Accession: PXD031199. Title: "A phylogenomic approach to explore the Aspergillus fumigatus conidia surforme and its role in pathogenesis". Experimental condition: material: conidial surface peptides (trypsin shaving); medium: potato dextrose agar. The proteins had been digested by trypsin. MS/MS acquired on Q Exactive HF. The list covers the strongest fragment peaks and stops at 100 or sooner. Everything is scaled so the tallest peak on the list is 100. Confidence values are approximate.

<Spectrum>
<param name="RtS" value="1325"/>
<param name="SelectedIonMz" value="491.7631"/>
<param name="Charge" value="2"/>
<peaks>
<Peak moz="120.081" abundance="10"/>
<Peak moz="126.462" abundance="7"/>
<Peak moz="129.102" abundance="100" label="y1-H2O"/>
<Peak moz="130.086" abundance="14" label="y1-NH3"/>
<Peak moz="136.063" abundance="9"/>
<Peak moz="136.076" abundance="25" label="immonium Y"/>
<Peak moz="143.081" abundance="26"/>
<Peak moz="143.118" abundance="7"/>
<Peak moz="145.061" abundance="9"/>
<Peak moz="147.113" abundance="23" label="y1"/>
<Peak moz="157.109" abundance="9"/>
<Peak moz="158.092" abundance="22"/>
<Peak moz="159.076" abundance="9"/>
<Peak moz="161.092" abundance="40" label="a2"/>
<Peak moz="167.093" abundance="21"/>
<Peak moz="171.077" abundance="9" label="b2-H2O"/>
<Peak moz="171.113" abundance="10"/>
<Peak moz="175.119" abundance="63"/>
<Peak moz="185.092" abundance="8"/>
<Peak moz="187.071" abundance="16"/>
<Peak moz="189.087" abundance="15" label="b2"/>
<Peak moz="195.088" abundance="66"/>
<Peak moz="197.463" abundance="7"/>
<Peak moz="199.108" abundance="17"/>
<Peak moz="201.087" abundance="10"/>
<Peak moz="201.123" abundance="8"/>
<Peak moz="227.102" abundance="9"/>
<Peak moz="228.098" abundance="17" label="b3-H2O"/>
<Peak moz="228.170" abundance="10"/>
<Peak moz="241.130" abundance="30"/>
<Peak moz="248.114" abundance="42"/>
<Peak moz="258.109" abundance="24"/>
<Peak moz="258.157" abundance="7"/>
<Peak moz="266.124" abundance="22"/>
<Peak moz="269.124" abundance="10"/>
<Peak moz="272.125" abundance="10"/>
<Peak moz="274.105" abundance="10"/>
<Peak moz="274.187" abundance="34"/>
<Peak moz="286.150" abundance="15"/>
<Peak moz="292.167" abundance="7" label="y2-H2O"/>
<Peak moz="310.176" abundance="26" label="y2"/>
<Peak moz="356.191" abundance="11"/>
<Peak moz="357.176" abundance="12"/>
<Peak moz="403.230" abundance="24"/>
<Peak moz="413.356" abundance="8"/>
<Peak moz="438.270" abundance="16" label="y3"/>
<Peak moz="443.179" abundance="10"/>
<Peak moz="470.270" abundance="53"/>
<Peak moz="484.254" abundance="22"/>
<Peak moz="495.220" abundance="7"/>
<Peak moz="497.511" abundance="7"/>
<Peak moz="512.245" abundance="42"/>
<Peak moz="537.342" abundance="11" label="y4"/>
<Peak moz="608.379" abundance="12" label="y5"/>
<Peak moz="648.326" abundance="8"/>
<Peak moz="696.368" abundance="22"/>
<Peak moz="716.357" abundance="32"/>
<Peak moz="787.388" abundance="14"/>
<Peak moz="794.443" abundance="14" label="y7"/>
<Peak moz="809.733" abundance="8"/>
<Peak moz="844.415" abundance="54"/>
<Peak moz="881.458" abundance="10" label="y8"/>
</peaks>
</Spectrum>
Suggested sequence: TSGEAVKYK, almost certain
PTMs: none; Formula: C43H71N11O15; Calculated monoisotopic mass: 981.5131 Da; Backbone bonds with an ion: 7 of 8; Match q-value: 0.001; Observed mass: 981.512 Da